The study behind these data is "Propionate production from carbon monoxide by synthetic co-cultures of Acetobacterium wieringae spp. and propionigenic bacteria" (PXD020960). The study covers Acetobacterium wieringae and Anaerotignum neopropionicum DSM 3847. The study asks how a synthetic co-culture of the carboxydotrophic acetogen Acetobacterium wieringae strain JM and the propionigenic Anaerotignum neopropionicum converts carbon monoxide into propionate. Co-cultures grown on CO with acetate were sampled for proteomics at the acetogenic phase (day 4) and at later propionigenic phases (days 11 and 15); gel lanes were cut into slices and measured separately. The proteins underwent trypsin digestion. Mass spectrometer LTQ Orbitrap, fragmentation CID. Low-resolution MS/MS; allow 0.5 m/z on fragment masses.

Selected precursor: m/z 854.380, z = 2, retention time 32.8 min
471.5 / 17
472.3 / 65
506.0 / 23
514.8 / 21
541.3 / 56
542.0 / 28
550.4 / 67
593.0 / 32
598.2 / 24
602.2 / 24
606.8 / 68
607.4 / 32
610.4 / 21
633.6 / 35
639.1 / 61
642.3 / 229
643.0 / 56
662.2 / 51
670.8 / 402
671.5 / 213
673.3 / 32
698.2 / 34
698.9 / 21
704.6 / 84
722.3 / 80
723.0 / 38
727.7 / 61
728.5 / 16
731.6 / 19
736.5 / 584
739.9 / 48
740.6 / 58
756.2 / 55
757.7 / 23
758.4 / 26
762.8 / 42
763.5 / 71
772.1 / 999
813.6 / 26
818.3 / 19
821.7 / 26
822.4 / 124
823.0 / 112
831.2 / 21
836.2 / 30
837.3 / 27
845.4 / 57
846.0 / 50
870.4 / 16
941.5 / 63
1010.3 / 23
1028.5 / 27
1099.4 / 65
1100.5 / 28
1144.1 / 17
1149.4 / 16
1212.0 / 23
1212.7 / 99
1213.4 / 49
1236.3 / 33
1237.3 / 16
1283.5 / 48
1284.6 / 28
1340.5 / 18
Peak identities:
mz,ion
472.3,b4
870.4,b7
941.5,b8
1028.5,b9
1212.7,b11
642.3,b12^2+
670.8,b13^2+
736.5,b14^2+
772.1,b15^2+
845.4,parent-H2O^2+
Likeliest peptide: AREDM[+15.9949]HNASALAGMAF
Conf.: 0.99
Alternatives: none
PTMs: oxidation on M5 | Matched intensity: 52% | Backbone bonds with an ion: 9 of 15 | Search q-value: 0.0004 | From protein: Iron-containing alcohol dehydrogenase (FXB42_01820, A0A5D0WWM4) | Residues: 238-253 | Precursor neutral mass: 1706.745 Da